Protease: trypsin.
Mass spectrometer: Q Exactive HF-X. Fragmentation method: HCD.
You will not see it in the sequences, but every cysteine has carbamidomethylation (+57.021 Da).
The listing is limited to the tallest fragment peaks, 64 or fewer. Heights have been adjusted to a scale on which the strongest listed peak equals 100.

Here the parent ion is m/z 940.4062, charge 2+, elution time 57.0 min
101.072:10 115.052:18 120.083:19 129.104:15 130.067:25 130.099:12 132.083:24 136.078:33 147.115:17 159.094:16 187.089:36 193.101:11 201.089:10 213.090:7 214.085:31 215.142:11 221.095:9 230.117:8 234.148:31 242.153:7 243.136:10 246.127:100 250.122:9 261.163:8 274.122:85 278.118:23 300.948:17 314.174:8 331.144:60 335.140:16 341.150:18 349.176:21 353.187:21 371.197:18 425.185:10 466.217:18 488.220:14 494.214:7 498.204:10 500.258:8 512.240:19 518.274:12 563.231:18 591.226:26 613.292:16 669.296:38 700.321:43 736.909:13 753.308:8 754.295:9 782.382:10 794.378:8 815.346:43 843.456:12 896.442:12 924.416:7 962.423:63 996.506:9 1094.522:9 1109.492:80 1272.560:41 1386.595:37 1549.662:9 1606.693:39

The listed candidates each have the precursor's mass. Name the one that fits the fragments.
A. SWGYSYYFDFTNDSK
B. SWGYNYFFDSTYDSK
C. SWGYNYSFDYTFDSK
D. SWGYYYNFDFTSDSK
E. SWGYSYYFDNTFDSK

B fits best. b and y ions matched in the spectrum: 8 for A, 15 for B, 10 for C, 8 for D and 8 for E.

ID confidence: 99%
Assignments: 147.115 y1, 234.148 y2, 349.176 y3, 512.240 y4, 613.292 y5, 700.321 y6, 815.346 y7, 962.423 y8, 1109.492 y9, 1272.560 y10, 1386.595 y11, 1549.662 y12, 1606.693 y13, 274.122 b2, 331.144 b3, 494.214 b4, 129.104 y1-H2O, 591.226 b5-NH3, 753.308 b6-H2O, 754.295 b6-NH3, 246.127 a2, 466.217 a4, 193.101 internal GY-CO, 221.095 internal GY, 250.122 internal YN-CO, 278.118 internal YN, 335.140 internal GYN, 425.185 internal NYF, 498.204 internal GYNY, 120.083 imm F, 136.078 imm Y, 159.094 imm W